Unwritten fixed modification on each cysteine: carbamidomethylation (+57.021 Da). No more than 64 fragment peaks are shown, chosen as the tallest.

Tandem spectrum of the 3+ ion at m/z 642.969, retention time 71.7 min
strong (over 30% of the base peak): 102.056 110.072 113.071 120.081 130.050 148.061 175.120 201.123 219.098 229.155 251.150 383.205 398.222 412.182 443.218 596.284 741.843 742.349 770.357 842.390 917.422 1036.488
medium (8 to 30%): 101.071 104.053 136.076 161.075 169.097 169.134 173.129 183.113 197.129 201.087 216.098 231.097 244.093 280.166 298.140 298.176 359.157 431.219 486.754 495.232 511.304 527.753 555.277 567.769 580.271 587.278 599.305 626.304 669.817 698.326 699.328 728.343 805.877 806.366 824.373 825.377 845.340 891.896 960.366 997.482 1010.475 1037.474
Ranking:
#1 VTETPAENPAPVTEQSGAE [0.90]
Formula: C80H127N21O34 | Theoretical neutral mass: 1925.8854 Da | Share of listed intensity explained: 37% | Measured neutral mass: 1925.885 Da
Peak assignments: [(148.061, "y1"), (842.390, "b8"), (917.422, "y9"), (412.182, "int PAEN"), (102.056, "immonium E"), (201.123, "b2"), (219.098, "y2"), (130.050, "y1-H2O"), (824.373, "b8-H2O"), (555.277, "int PVTEQ"), (599.305, "b6"), (580.271, "int PAENPA"), (173.129, "a2"), (101.071, "immonium Q"), (431.219, "b4"), (298.176, "int PVT"), (216.098, "int SGA"), (280.166, "int PVT-H2O"), (201.087, "y2-H2O"), (728.343, "b7"), (183.113, "b2-H2O"), (359.157, "int TEQ"), (298.140, "int PAE"), (1010.475, "b10")]

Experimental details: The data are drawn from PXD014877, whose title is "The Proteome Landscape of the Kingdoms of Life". Experimental condition: organism: Gallus gallus; fraction: high-pH fraction 7. enzyme=trypsin. The fragmentation method was HCD, and the measurements were made on Q Exactive.